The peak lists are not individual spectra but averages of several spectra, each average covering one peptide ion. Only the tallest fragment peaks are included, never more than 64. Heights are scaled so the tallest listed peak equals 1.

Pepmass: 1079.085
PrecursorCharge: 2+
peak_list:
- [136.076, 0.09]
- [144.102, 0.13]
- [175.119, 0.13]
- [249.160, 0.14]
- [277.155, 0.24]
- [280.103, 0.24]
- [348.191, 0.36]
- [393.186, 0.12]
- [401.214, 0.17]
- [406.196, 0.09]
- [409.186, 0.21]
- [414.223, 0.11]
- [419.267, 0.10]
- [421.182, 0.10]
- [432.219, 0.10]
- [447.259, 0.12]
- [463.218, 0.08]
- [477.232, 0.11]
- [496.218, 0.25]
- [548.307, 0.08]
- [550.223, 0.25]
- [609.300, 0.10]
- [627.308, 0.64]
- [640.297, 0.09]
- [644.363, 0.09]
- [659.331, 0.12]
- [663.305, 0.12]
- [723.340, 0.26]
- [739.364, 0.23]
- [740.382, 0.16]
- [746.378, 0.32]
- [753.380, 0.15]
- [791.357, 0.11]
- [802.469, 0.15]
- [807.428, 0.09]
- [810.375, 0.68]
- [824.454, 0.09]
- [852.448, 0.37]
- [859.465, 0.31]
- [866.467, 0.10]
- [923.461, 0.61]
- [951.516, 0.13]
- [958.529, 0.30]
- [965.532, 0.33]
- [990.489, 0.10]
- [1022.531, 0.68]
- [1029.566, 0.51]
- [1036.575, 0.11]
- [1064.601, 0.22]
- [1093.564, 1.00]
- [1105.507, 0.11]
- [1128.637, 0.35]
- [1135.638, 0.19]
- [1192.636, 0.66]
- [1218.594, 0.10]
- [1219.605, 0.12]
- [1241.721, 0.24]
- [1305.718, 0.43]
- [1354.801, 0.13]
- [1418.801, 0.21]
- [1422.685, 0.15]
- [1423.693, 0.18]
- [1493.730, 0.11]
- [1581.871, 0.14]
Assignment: YLAVEYLLVAVLSNLSSM(+15.99)R
Estimated probability: 99%
Modifications: oxidation on M18; Calculated mass: 2156.1551 Da; Protein's organism: Escherichia coli; Stretches of unproven order: Y1-L2, S17-M18
Assignments:
Y immonium 136.076
y1+ 175.119
a2+ 249.160
b2+ 277.155
b3+ 348.191
internal EYL 406.196
y3+ 409.186
a4+ 419.267
y4-CH4SO+ 432.219
b4+ 447.259
internal AVEY 463.218
y4+ 496.218
y5+ 609.300
y12-H2O++ 644.363
y6+ 723.340
b6+ 739.364
y7-CH4SO+ 746.378
y7+ 810.375
a7+ 824.454
b7+ 852.448
y8-CH4SO+ 859.465
y8+ 923.461
y9-CH4SO+ 958.529
b8+ 965.532
y9+ 1022.531
y10-CH4SO+ 1029.566
b9+ 1064.601
y10+ 1093.564
y11-CH4SO+ 1128.637
b10+ 1135.638
y11+ 1192.636
y12-CH4SO+ 1241.721
y12+ 1305.718
y13-CH4SO+ 1354.801
y13+ 1418.801
y14+ 1581.871

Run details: The sample derives from Escherichia coli. Method used for fragmentation: HCD.